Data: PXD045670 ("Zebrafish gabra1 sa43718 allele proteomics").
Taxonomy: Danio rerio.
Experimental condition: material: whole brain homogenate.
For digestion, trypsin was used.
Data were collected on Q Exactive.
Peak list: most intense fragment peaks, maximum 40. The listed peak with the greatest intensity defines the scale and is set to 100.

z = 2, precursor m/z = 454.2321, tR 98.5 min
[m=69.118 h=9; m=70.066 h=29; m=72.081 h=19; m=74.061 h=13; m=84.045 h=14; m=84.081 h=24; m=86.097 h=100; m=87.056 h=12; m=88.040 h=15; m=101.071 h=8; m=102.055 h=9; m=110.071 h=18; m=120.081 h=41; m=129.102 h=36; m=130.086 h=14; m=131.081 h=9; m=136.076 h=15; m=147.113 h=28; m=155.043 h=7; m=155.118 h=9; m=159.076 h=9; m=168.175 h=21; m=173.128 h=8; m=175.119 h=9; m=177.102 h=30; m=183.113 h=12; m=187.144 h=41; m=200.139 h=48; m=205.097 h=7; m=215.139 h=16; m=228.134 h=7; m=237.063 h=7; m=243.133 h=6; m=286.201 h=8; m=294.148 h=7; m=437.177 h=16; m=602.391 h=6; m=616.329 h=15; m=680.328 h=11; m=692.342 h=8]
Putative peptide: NLGTDLM(ox)K
Estimated confidence: probable, 90%
Mods: oxidation on M7; Formula: C37H66N10O14S; Error: +1.7 ppm; Matched intensity: 46%; Bonds covered: 3 of 7; Species: Danio rerio; Precursor neutral mass: 906.450 Da; Order taken from the database: N1-L2, G3-L6
Assignments: 74.061 -> imm T, 84.081 -> imm K-17, 86.097 -> imm L/I, 87.056 -> a1, 88.040 -> imm D, 129.102 -> y1-18, 130.086 -> y1-17, 147.113 -> y1, 200.139 -> a2, 228.134 -> b2, 294.148 -> y2, 616.329 -> y6-64, 680.328 -> y6